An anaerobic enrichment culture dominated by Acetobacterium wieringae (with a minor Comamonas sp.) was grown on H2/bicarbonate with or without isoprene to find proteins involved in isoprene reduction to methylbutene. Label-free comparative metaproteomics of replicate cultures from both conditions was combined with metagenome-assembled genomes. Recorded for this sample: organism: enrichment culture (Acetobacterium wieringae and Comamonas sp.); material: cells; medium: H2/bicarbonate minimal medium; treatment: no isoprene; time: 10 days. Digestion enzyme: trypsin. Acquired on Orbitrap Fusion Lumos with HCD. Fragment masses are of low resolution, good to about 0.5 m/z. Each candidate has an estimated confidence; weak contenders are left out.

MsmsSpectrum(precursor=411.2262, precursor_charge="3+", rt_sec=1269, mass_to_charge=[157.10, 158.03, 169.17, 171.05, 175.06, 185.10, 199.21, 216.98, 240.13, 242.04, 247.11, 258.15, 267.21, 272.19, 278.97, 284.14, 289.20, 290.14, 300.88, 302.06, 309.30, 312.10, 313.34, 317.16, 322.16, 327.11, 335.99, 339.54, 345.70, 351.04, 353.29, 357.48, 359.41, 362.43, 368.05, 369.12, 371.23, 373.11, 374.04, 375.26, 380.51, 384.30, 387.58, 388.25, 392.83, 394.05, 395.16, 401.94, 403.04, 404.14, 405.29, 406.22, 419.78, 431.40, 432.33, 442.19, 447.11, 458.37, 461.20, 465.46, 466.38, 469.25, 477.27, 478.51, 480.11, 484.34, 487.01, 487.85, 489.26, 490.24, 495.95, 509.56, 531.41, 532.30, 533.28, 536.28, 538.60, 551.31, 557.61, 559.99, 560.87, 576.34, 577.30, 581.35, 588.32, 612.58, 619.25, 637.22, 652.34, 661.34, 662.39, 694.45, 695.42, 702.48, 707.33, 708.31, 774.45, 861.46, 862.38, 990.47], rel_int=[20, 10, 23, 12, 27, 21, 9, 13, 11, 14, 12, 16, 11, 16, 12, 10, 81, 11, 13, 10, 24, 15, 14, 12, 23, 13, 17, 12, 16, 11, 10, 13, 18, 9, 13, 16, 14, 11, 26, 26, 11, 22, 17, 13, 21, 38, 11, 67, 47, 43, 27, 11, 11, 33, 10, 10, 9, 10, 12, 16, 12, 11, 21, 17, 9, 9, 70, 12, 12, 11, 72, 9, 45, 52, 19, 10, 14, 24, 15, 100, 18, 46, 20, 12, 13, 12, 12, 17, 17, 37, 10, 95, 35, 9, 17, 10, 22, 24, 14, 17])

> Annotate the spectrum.
- y1-H2O, 157.10
- y1, 175.06
- y2-NH3, 272.19
- y2, 289.20
- b3, 371.23
- y7++, 431.40
- b4, 458.37
- y8++, 495.95
- y4, 532.30
- y4 iso1, 533.28
- y9++, 559.99
- y5, 661.34
- y5 iso1, 662.39
- y6, 774.45
- y7, 861.46
- y7 iso1, 862.38
- y8, 990.47

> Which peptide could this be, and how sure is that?
LKESLEKDNR
Assignment confidence: firm, 99%
Other candidates: none found